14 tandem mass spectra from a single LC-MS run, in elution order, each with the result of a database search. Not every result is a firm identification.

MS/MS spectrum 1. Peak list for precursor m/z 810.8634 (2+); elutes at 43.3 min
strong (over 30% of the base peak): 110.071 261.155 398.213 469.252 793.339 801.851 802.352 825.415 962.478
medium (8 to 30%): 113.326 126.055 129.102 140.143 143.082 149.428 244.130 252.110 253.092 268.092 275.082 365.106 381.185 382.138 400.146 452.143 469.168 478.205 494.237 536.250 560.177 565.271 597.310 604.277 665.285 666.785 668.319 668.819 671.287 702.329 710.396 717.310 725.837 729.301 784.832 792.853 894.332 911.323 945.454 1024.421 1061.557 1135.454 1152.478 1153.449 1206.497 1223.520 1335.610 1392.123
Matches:
* (ac)-QDNC(cam)VHDLQAHNK (fairly high)
Intensity explained: 73% | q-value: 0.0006 | Stretches of unproven order: N12-K13
Peak labels:
| m/z | ion |
|---|---|
| 110.071 | imm(H) |
| 129.102 | y1-H2O |
| 143.082 | a1 |
| 244.130 | y2-NH3 |
| 252.110 | int HN |
| 253.092 | int HD |
| 261.155 | y2 |
| 268.092 | b2-H2O |
| 275.082 | int NC(cam) |
| 381.185 | y3-NH3 |
| 382.138 | b3-H2O |
| 398.213 | y3 |
| 400.146 | b3 |
| 469.252 | y4 |
| 494.237 | int HDLQ |
| 560.177 | b4 |
| 597.310 | y5 |
| 668.319 | y11^2 |
| 668.819 | y11^2 13C |
| 710.396 | y6 |
| 717.310 | y12-NH3^2 |
| 725.837 | y12^2 |
| 729.301 | b12-NH3^2 |
| 801.851 | parent-H2O^2 |
| 802.352 | parent-NH3^2 |
| 825.415 | y7 |
| 911.323 | b7 |
| 945.454 | y8-NH3 |
| 962.478 | y8 |
| 1024.421 | b8 |
| 1061.557 | y9 |
| 1135.454 | b9-NH3 |
| 1152.478 | b9 |
| 1206.497 | b10-NH3 |
| 1223.520 | b10 |
| 1335.610 | y11 |

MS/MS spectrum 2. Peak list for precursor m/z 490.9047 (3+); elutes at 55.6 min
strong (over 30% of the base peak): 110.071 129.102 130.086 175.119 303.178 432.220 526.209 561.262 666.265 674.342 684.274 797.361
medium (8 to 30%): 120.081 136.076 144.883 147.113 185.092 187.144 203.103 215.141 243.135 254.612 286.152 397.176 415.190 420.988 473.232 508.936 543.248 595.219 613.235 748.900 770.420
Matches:
* (cam)-AMHESALLEEQR (medium)
Peak labels:
| m/z | ion |
|---|---|
| 110.071 | imm(H) |
| 175.119 | y1 |
| 215.141 | int LE-CO |
| 243.135 | int LE |
| 286.152 | y2-NH3 |
| 303.178 | y2 |
| 415.190 | y3-NH3 |
| 432.220 | y3 |
| 526.209 | b4 |
| 543.248 | y4-H2O |
| 561.262 | y4 |
| 613.235 | b5 |
| 666.265 | b6-H2O |
| 674.342 | y5 |
| 684.274 | b6 |
| 797.361 | b7 |

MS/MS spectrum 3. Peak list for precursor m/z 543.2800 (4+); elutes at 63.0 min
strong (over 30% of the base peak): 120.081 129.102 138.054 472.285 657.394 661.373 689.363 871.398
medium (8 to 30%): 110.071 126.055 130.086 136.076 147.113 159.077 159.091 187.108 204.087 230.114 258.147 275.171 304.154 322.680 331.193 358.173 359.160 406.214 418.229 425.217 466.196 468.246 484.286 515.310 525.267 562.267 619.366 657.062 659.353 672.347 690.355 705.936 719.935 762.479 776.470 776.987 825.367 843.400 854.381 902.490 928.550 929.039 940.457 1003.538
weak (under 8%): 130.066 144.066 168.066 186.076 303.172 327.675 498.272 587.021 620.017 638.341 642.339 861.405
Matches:
* KC(cam)VHIWNTQTGALVHSYR (medium)
Peak labels:
| m/z | ion |
|---|---|
| 110.071 | imm(H) |
| 136.076 | imm(Y) |
| 159.091 | imm(W) |
| 425.217 | y3 |
| 525.267 | b4 |
| 562.267 | y4 |
| 638.341 | b5 |
| 902.490 | y8 |
| 1003.538 | y9 |

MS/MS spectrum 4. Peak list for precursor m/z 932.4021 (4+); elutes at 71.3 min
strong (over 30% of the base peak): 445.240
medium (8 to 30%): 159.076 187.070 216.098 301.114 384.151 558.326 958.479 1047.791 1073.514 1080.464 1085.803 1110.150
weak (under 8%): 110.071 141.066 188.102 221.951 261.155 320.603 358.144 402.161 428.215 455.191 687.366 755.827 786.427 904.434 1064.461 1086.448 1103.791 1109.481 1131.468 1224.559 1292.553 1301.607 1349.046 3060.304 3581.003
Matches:
* GENTANGEENGAHTIANNHTDMM(ox)EVDGDVEIPSNK (low)
* GENTANGEENGAHTIANNHTDM(ox)MEVDGDVEIPSNK (low)
Localization is not certain.
Peak labels (top candidate):
| m/z | ion |
|---|---|
| 110.071 | imm(H) |
| 159.076 | a2 |
| 187.070 | b2 |
| 188.102 | int NT-CO |
| 216.098 | int NT |
| 261.155 | y2 |
| 301.114 | b3 |
| 384.151 | b4-H2O |
| 402.161 | b4 |
| 428.215 | y4-NH3 |
| 445.240 | y4 |
| 455.191 | b5-H2O |
| 558.326 | y5 |
| 687.366 | y6 |
| 786.427 | y7 |
| 958.479 | y9 |
| 1073.514 | y10 |
| 1131.468 | b22-NH3^2 |
| 1301.607 | y12 |

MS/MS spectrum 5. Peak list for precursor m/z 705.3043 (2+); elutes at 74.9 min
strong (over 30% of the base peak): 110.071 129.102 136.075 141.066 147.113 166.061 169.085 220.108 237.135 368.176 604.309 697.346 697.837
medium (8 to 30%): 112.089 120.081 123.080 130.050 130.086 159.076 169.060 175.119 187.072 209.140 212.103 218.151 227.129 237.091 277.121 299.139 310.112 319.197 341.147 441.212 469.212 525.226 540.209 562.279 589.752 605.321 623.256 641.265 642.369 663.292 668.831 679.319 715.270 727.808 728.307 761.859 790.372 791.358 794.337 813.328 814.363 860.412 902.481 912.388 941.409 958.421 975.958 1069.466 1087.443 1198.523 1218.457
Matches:
* (+26)-GGAEQFMEETER (fairly high)
Intensity explained: 17% | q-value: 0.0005 | Stretches of unproven order: G1-G2, E8-E11
Peak labels:
| m/z | ion |
|---|---|
| 120.081 | imm(F) |
| 141.066 | b2 |
| 175.119 | y1 |
| 212.103 | b3 |
| 341.147 | b4 |
| 441.212 | a5 |
| 469.212 | b5 |
| 663.292 | y5 |
| 794.337 | y6 |
| 941.409 | y7 |
| 1069.466 | y8 |
| 1198.523 | y9 |
| 1218.457 | b11-NH3 |

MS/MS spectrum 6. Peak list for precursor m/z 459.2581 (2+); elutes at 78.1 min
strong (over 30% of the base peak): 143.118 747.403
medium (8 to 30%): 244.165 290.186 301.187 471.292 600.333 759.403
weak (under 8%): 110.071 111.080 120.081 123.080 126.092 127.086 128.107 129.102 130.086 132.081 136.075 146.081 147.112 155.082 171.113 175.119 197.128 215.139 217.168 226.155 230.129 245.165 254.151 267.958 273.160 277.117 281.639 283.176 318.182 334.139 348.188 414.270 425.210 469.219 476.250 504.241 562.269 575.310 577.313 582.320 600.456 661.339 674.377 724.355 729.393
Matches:
* (cam)-IFEGLGPK (fairly high)
Intensity explained: 80% | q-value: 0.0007 | Stretches of unproven order: none
Peak labels:
| m/z | ion |
|---|---|
| 120.081 | imm(F) |
| 127.086 | int GP-CO |
| 129.102 | y1-H2O |
| 130.086 | y1-NH3 |
| 143.118 | a1 |
| 147.112 | y1 |
| 155.082 | int GP |
| 171.113 | b1 |
| 226.155 | y2-H2O |
| 244.165 | y2 |
| 277.117 | int FE |
| 283.176 | y3-H2O |
| 290.186 | a2 |
| 301.187 | y3 |
| 318.182 | b2 |
| 334.139 | int FEG |
| 414.270 | y4 |
| 471.292 | y5 |
| 476.250 | a4 |
| 504.241 | b4 |
| 582.320 | y6-H2O |
| 600.333 | y6 |
| 729.393 | y7-H2O |
| 747.403 | y7 |

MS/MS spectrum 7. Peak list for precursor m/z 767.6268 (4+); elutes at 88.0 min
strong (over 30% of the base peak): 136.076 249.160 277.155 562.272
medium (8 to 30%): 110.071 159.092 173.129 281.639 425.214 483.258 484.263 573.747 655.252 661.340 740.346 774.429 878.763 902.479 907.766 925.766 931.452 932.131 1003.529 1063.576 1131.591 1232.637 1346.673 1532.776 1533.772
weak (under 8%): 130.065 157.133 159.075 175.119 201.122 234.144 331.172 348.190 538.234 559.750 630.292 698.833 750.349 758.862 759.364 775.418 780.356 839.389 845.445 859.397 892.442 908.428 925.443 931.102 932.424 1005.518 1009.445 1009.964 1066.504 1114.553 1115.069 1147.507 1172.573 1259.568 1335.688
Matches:
* YLASGSFDKC(cam)VH(cam)IWNTQTGALVHSYR (very low)
* YLASGSFDK(cam)C(cam)VHIWNTQTGALVHSYR (very low)
* YLASGSFD(cam)KC(cam)VHIWNTQTGALVHSYR (very low)
Localization is not certain.
Peak labels (top candidate):
| m/z | ion |
|---|---|
| 110.071 | imm(H) |
| 136.076 | imm(Y) |
| 159.075 | int AS |
| 159.092 | imm(W) |
| 175.119 | y1 |
| 249.160 | a2 |
| 277.155 | b2 |
| 281.639 | y4^2 |
| 331.172 | y5^2 |
| 348.190 | b3 |
| 425.214 | y3 |
| 562.272 | y4 |
| 661.340 | y5 |
| 759.364 | b13-H2O^2 |
| 774.429 | y6 |
| 902.479 | y8 |
| 1003.529 | y9 |
| 1114.553 | y10-NH3 |
| 1131.591 | y10 |
| 1232.637 | y11 |
| 1346.673 | y12 |
| 1532.776 | y13 |
| 1533.772 | y13 13C |

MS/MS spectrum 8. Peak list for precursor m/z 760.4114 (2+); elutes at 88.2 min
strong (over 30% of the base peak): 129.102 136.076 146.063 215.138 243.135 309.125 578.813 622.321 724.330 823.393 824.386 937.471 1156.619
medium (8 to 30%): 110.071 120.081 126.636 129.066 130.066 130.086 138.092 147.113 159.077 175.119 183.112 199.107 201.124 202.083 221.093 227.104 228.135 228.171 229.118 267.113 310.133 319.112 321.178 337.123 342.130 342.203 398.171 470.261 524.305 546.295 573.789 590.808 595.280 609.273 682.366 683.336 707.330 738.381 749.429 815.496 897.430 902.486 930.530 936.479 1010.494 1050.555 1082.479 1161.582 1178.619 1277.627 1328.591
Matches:
* (ac)-SIVQIIYDENRK (very low)
* (ac)-SLVQIIYDENRK (very low)
These differ only by I and L, which have the same mass.
Peak labels (top candidate):
| m/z | ion |
|---|---|
| 129.102 | y1-H2O |
| 130.086 | y1-NH3 |
| 136.076 | imm(Y) |
| 147.113 | y1 |
| 215.138 | a2 |
| 243.135 | b2 |
| 342.203 | b3 |
| 470.261 | b4 |
| 546.295 | y4 |
| 824.386 | y6 |
| 937.471 | y7 |
| 1050.555 | y8 |
| 1161.582 | y9-NH3 |
| 1178.619 | y9 |

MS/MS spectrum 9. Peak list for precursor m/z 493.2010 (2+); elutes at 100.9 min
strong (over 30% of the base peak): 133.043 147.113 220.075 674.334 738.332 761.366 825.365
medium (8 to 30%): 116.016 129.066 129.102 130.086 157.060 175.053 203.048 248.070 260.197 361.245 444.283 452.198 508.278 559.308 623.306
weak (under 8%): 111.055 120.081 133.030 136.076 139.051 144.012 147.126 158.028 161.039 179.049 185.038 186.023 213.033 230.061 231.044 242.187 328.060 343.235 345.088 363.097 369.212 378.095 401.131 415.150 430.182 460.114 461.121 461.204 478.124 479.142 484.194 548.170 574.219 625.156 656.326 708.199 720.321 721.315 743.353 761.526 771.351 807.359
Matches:
* C(cam)SDDM(ox)TLK (high)
Intensity explained: 73% | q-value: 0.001 | Stretches of unproven order: none
Peak labels:
| m/z | ion |
|---|---|
| 129.102 | y1-H2O |
| 130.086 | y1-NH3 |
| 133.043 | a1 |
| 147.113 | y1 |
| 220.075 | a2 |
| 230.061 | b2-H2O |
| 242.187 | y2-H2O |
| 248.070 | b2 |
| 260.197 | y2 |
| 343.235 | y3-H2O |
| 345.088 | b3-H2O |
| 361.245 | y3 |
| 363.097 | b3 |
| 378.095 | int DDM(ox) |
| 444.283 | y4-CH4SO |
| 460.114 | b4-H2O |
| 461.204 | parent-CH4SO^2 |
| 478.124 | b4 |
| 479.142 | int DDM(ox)T |
| 484.194 | parent-H2O^2 |
| 508.278 | y4 |
| 559.308 | y5-CH4SO |
| 623.306 | y5 |
| 625.156 | b5 |
| 674.334 | y6-CH4SO |
| 708.199 | b6-H2O |
| 720.321 | y6-H2O |
| 738.332 | y6 |
| 761.366 | y7-CH4SO |
| 807.359 | y7-H2O |
| 825.365 | y7 |

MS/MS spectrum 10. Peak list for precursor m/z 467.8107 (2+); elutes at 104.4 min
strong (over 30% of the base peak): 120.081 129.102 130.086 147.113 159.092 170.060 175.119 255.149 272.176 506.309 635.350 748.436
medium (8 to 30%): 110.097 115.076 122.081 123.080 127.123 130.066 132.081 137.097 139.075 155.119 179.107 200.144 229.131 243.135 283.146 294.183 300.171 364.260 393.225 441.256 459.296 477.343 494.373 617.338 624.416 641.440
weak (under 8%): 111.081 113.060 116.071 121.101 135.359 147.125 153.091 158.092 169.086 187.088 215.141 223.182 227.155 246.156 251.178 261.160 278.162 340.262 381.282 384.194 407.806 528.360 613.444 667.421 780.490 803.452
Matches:
* (+26)-KLILFFK (fairly high)
Intensity explained: 32% | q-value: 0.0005 | Stretches of unproven order: none
Peak labels:
| m/z | ion |
|---|---|
| 120.081 | imm(F) |
| 127.123 | a1 |
| 129.102 | y1-H2O |
| 130.086 | y1-NH3 |
| 147.113 | y1 |
| 155.119 | b1 |
| 251.178 | b2-NH3 |
| 294.183 | y2 |
| 340.262 | int LIL |
| 364.260 | b3-NH3 |
| 381.282 | b3 |
| 441.256 | y3 |
| 459.296 | parent-NH3^2 |
| 477.343 | b4-NH3 |
| 494.373 | b4 |
| 613.444 | a5 |
| 624.416 | b5-NH3 |
| 641.440 | b5 |
| 667.421 | y5 |

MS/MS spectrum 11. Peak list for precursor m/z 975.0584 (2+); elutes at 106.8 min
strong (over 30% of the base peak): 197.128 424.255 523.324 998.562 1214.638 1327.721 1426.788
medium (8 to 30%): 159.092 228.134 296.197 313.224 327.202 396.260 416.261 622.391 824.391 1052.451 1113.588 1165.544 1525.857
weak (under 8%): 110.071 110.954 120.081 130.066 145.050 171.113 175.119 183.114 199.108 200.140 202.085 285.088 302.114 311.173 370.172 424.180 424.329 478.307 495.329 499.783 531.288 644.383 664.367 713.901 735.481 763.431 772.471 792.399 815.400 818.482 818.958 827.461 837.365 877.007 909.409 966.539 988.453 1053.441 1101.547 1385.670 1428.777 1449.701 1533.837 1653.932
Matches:
* (+26)-LGVQVVITDPEKLDQIR (fairly high)
Intensity explained: 79% | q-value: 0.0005 | Stretches of unproven order: L1-G2, P10-E11, K12-L13, Q15-I16
Peak labels:
| m/z | ion |
|---|---|
| 175.119 | y1 |
| 197.128 | b2 |
| 200.140 | int VQ-CO |
| 228.134 | int VQ |
| 296.197 | b3 |
| 327.202 | int VQV |
| 396.260 | a4 |
| 416.261 | y3 |
| 424.255 | b4 |
| 495.329 | a5 |
| 499.783 | y8^2 |
| 523.324 | b5 |
| 531.288 | y4 |
| 622.391 | b6 |
| 664.367 | y11^2 |
| 713.901 | y12^2 |
| 735.481 | b7 |
| 763.431 | y13^2 |
| 772.471 | y6 |
| 827.461 | y14^2 |
| 966.539 | parent-NH3^2 |
| 998.562 | y8 |
| 1113.588 | y9 |
| 1214.638 | y10 |
| 1327.721 | y11 |
| 1426.788 | y12 |
| 1525.857 | y13 |
| 1533.837 | b14 |
| 1653.932 | y14 |

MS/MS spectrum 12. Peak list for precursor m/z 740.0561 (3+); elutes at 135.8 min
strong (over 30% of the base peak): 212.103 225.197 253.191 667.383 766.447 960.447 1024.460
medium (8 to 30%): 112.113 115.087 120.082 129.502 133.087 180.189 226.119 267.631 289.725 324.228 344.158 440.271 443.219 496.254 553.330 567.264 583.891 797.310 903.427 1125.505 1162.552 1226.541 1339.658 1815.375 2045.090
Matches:
* (+26)-ILATGANVILTTGGIDDM(ox)C(cam)LK (fairly high)
Intensity explained: 66% | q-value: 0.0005 | Stretches of unproven order: I1-L2, T4-A6, G13-I15, M18-K21
Peak labels:
| m/z | ion |
|---|---|
| 112.113 | a1 |
| 225.197 | a2 |
| 253.191 | b2 |
| 324.228 | b3 |
| 344.158 | int TGAN |
| 553.330 | b6 |
| 567.264 | y4 |
| 667.383 | b7 |
| 766.447 | b8 |
| 797.310 | y6 |
| 903.427 | y8-CH4SO |
| 960.447 | y9-CH4SO |
| 1024.460 | y9 |
| 1125.505 | y10 |
| 1226.541 | y11 |

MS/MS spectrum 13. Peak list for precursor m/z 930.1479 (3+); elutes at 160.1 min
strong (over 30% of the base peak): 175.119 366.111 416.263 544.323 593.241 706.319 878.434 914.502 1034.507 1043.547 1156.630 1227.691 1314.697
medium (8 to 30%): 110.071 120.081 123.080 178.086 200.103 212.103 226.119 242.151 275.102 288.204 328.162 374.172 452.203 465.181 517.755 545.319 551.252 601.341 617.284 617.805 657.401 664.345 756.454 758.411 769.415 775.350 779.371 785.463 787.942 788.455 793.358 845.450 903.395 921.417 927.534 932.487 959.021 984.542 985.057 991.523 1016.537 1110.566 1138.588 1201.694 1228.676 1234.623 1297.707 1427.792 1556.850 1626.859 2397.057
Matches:
* (ac)-YC(cam)VQLSQIQAQISALEEQLQQIR (fairly high)
Intensity explained: 62% | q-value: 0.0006 | Stretches of unproven order: Y1-C2, A10-Q11
Peak labels:
| m/z | ion |
|---|---|
| 175.119 | y1 |
| 178.086 | a1 |
| 200.103 | int QA |
| 242.151 | int QL |
| 288.204 | y2 |
| 328.162 | int QAQ |
| 366.111 | b2 |
| 416.263 | y3 |
| 465.181 | b3 |
| 544.323 | y4 |
| 593.241 | b4 |
| 657.401 | y5 |
| 706.319 | b5 |
| 769.415 | y13-H2O^2 |
| 775.350 | b6-H2O |
| 785.463 | y6 |
| 793.358 | b6 |
| 903.395 | b7-H2O |
| 914.502 | y7 |
| 921.417 | b7 |
| 1034.507 | b8 |
| 1043.547 | y8 |
| 1156.630 | y9 |
| 1227.691 | y10 |
| 1314.697 | y11 |
| 1427.792 | y12 |
| 1626.859 | y14 |

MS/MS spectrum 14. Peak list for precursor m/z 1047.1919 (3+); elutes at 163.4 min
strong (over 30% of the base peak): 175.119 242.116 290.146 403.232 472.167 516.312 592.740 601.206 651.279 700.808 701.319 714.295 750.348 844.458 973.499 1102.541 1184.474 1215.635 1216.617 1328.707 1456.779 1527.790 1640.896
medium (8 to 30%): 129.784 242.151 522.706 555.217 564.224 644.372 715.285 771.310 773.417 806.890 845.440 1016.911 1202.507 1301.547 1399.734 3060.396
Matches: no confident match

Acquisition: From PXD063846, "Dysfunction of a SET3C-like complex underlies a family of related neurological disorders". Species: Mus musculus. The sample: strain: Flp-In T-REx 293; material: cells; genotype: TBLR1 knockout; treatment: bait: wild-type TBLR1-mCherry. Cleavage enzyme: trypsin. Ions fragmented via HCD.